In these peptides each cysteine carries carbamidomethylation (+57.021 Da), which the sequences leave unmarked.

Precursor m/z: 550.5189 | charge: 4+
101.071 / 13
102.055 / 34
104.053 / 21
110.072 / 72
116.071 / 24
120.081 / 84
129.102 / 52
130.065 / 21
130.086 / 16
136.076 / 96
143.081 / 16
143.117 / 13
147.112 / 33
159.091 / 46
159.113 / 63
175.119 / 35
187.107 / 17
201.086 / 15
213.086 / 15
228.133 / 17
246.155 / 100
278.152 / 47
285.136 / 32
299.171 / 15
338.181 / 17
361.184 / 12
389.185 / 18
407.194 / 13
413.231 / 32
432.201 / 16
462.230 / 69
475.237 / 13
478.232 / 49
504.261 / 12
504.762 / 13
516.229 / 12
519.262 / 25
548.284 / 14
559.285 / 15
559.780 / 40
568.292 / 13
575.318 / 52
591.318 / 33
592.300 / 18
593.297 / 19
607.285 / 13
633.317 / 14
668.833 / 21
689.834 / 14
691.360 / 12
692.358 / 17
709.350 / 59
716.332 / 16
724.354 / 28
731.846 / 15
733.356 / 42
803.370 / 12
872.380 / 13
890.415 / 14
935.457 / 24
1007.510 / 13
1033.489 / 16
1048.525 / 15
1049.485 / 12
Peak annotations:
147.112 → y1 +K
278.152 → y2 +M
407.194 → y3 +E
478.232 → y4 +A
591.318 → y5 +L
1033.489 → y9
413.231 → b3 +KFH
689.834 → b12 2+
129.102 → y1-H2O
130.086 → y1-NH3
389.185 → y3-H2O
731.846 → b13-NH3 2+
338.181 → int(IHS)
432.201 → int(FHF)
607.285 → int(PGDIHS)
102.055 → Imm-E
104.053 → Imm-M
110.072 → Imm-H
120.081 → Imm-F
Best candidate: KFHFPGDIHSPDTELAEMK
Assignment confidence: 90%
Chemical formula: C99H147N25O30S | Calculated monoisotopic mass: 2198.0466 Da | Bonds covered: 8 of 18

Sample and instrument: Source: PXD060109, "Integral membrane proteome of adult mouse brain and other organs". The sample originates from Mus musculus. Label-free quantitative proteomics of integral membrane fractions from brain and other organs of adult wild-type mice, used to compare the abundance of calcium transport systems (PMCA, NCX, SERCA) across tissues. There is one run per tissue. Conditions of this sample: genotype: wild type; material: kidney; extract: integral membrane fraction (carbonate-extracted); time: adult. The digest was prepared with trypsin.